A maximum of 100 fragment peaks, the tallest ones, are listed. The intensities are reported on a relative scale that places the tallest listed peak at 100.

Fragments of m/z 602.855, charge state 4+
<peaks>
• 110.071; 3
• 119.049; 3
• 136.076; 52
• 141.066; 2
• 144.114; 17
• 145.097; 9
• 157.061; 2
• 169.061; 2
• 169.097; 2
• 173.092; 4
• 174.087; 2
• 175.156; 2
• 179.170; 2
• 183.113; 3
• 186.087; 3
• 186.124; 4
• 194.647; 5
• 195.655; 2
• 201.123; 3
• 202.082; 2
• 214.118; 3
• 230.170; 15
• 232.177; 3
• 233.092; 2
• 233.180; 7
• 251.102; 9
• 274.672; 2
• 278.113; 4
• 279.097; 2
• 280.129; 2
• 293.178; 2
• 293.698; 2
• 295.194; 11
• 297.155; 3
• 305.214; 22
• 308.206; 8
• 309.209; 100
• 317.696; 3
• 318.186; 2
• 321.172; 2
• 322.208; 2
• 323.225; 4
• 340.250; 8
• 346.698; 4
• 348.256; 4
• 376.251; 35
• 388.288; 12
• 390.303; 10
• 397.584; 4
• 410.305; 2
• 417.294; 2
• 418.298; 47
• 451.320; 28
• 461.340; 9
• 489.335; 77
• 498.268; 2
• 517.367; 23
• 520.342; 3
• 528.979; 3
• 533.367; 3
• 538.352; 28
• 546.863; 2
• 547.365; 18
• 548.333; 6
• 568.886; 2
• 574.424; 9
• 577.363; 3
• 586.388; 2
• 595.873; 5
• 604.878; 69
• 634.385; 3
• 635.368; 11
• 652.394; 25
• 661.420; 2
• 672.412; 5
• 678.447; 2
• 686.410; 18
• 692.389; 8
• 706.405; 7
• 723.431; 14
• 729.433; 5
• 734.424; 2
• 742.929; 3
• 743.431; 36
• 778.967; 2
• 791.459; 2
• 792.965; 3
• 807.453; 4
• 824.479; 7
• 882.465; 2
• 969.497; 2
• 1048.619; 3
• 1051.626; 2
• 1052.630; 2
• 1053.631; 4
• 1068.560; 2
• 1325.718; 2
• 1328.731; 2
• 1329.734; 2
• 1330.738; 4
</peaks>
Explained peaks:
mz,ion
604.88,b(6)(2+)
136.08,imm(Y)
418.30,b(1)
743.43,b(8)(2+)
451.32,y(1)
538.35,y(2)
652.39,y(3)
517.37,b(2)
305.21,whole tag
547.37,b(5)(2+)
686.41,b(7)(2+)
723.43,y(4)
635.37,y(3)-17
390.30,a(1)
145.10,int(TA-28)
251.10,int(DY-28)
692.39,int(SGK[+304.2071]D)
824.48,y(5)
706.41,y(4)-17
548.33,int(K[+304.2071]D)
595.87,b(6)-18(2+)
807.45,y(5)-17
278.11,int(YN)
173.09,int(TA)
186.12,int(NV-28)
520.34,y(2)-18
577.36,int(SGK[+304.2071])
186.09,int(AN)
183.11,int(VT-18)
317.70,y(3)-18(2+)
214.12,int(NV)
634.39,y(3)-18
201.12,int(VT)
792.97,b(9)(2+)
202.08,int(NS)
318.19,y(3)-17(2+)
661.42,b(4)
279.10,int(DY)
174.09,int(NS-28)
734.42,b(8)-18(2+)
586.39,b(3)-18
Sequences that fit:
1) [+304.2071]-IVSGK[+304.2071]DYNVTANSK[+304.2071]	0.99
Chemical formula: C88[13C]21H181N21[15N]6O32
Source protein: L-lactate dehydrogenase A chain (LDHA, P00338)
Residues: 77-90
Organism: Homo sapiens
Measured neutral mass: 2407.391 Da
Order taken from the database: S3-G4

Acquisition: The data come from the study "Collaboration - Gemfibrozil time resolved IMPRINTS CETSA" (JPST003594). Biological source: Homo sapiens. Sample details: strain: PC3; fraction: 17. Protease for the digest: trypsin. The mass spectrometer used was Q Exactive, with HCD as the fragmentation method.